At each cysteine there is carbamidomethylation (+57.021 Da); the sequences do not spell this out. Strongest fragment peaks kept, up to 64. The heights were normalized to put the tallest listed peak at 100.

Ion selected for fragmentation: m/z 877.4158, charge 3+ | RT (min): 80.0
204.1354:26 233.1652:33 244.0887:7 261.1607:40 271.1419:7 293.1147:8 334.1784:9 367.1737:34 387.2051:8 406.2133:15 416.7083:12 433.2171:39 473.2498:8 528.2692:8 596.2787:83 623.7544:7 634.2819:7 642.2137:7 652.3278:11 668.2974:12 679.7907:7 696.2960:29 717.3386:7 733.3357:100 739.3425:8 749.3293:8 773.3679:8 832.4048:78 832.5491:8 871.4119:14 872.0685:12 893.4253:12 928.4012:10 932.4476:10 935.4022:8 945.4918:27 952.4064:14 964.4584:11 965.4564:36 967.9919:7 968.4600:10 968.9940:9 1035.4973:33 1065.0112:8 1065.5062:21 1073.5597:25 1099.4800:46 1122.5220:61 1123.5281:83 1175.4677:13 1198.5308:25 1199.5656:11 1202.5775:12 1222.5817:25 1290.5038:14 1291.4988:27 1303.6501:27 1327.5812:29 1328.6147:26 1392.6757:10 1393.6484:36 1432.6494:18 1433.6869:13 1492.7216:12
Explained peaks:
y4	433.2171
y5	596.2787
y6	733.3357
y6++	367.1737
y7	832.4048
y7++	416.7083
y8	945.4918
y8++	473.2498
y9	1073.5597
y10	1202.5775
y11	1303.6501
y11++	652.3278
y16++	932.4476
y19++	1065.0112
b7	696.2960
b10	952.4064
b11	1099.4800
b12	1198.5308
b13	1327.5812
y9-H2O++	528.2692
b8-H2O	749.3293
b10-NH3	935.4022
a7	668.2974
precursor-H2O+++	871.4119
Best match: GIDSEGHAANFVETEQIVHYSGNR [high]
Modifications: none; Elemental formula: C112H168N34O40; Monoisotopic mass: 2629.2157 Da; Error: +3.7 ppm; Share of listed intensity explained: 48%; Backbone bonds with an ion: 14 of 23; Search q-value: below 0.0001; Protein: Phosphatidylinositol-3-phosphatase SAC1 (Sacm1l, Q9EP69); Residues the ladder does not order: G1-E5, G6-H7, A9-N10, S21-R24

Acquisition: The sample analysed here came from Mus musculus. Sample details: strain: EL4; tumor type: T cell lymphoma; extract: membrane-enriched fraction. Peptides were produced with trypsin as the protease. Note that the data were acquired on Q Exactive with HCD fragmentation.